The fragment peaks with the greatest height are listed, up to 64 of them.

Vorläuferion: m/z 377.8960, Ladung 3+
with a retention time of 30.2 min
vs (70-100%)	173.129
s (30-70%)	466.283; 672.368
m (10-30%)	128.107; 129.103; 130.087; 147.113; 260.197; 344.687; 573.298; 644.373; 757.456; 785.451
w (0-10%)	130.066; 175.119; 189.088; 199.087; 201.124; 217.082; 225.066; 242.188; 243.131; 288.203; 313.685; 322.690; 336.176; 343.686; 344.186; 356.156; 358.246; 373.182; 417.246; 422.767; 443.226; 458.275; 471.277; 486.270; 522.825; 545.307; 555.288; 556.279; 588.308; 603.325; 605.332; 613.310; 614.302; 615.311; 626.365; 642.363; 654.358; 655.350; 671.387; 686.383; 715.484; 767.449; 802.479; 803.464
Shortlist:
1. SISERLSVLK, 99%
Modifications: none
Formula: C49H90N14O16
Precursor error: +0.2 ppm
Backbone bonds with an ion: 8 of 9
Order not shown by the fragments: S7-V8
Ions assigned:
147.113 y1
260.197 y2
715.484 y6
358.246 y6^2
422.767 y7^2
466.283 y8^2
522.825 y9^2
201.124 b2
573.298 b5
686.383 b6
129.103 y1-H2O
130.087 y1-NH3
242.188 y2-H2O
555.288 b5-H2O
173.129 a2
545.307 a5
189.088 internal-SE-CO
217.082 internal-SE
373.182 internal-SER
486.270 internal-ISER

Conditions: Sample origin: Homo sapiens. The study quantifies dehydroalanine and dehydrobutyrine modifications on human lens proteins as a function of donor age and age-related nuclear cataract. Lenses from donors of different age groups, with or without cataract, were dissected into regions and fractionated by solubility before label-free proteomics. Experimental condition: material: lens fiber cells; extract: urea-insoluble fraction. Digestion of the proteins employed trypsin. MS/MS on Q Exactive, fragmentation by HCD.